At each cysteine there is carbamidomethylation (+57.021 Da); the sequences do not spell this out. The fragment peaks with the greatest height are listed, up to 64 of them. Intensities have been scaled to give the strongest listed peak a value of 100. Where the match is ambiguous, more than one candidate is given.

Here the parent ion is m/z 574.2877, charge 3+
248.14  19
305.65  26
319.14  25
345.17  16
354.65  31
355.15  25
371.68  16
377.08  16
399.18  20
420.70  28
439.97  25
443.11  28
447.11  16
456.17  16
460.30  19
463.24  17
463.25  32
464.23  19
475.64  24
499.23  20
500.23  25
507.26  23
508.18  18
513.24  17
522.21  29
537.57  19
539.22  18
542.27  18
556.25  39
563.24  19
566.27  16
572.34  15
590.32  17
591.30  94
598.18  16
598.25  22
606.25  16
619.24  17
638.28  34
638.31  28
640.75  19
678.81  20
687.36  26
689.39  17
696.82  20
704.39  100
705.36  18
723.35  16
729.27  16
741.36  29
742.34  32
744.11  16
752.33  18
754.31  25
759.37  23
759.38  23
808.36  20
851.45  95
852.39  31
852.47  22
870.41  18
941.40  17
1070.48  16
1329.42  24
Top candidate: NPWTGVSQFLQTSQK
How sure: high
PTMs: none
Calculated mass: 1719.8580 Da
Mass error: -9.7 ppm
Matched intensity: 35%
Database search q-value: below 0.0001
Observed mass: 1719.841 Da
Residues the ladder does not order: N1-T4, V6-S7, T12-K15
Annotated peaks:
345.17,y3-NH3
463.25,y4
499.23,b4
539.22,b5-NH3
556.25,b5
591.30,y5
638.28,b6-NH3
687.36,y6-NH3
704.39,y6
742.34,b7
851.45,y7
852.39,b8-H2O
870.41,b8

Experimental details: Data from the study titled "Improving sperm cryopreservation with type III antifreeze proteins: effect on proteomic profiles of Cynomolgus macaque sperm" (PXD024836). Protease: trypsin. Instrument | timsTOF Pro.